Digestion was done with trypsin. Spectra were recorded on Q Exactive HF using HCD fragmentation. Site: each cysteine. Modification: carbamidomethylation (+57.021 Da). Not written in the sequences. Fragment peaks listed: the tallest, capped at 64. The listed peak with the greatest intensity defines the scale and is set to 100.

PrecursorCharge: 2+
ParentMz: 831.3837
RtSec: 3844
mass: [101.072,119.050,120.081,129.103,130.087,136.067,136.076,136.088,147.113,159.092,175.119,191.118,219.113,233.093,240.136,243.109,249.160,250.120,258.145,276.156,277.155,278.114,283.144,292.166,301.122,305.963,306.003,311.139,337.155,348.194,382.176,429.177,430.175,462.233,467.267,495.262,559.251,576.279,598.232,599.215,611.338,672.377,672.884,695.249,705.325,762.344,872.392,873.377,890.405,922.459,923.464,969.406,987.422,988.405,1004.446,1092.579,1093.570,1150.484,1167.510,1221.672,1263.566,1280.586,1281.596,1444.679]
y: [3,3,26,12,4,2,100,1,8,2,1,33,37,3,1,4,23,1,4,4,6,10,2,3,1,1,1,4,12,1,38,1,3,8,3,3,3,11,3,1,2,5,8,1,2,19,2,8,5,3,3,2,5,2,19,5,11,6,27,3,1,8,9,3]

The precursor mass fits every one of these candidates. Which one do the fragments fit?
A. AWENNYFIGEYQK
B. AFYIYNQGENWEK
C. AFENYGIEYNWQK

Answer: B
Matches (b and y ions) = 1 for A, 13 for B and 2 for C.

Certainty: confident, 99%
Ion assignments: 147.113 [y1+] | 276.156 [y2+] | 462.233 [y3+] | 576.279 [y4+] | 705.325 [y5+] | 762.344 [y6+] | 890.405 [y7+] | 1004.446 [y8+] | 1167.510 [y9+] | 1280.586 [y10+] | 219.113 [b2+] | 382.176 [b3+] | 495.262 [b4+] | 129.103 [y1-H2O+] | 130.087 [y1-NH3+] | 258.145 [y2-H2O+] | 559.251 [y4-NH3+] | 872.392 [y7-H2O+] | 873.377 [y7-NH3+] | 987.422 [y8-NH3+] | 1150.484 [y9-NH3+] | 1263.566 [y10-NH3+] | 191.118 [a2+] | 467.267 [a4+] | 243.109 [int(NQ)] | 249.160 [int(YI-CO)] | 250.120 [int(YN-CO)] | 277.155 [int(YI)] | 278.114 [int(YN)] | 283.144 [int(FY-CO)] | 311.139 [int(FY)] | 429.177 [int(NQGE)] | 430.175 [int(ENW)] | 101.072 [Q immonium] | 120.081 [F immonium] | 136.076 [Y immonium] | 159.092 [W immonium] | 1281.596 [y10+ iso1]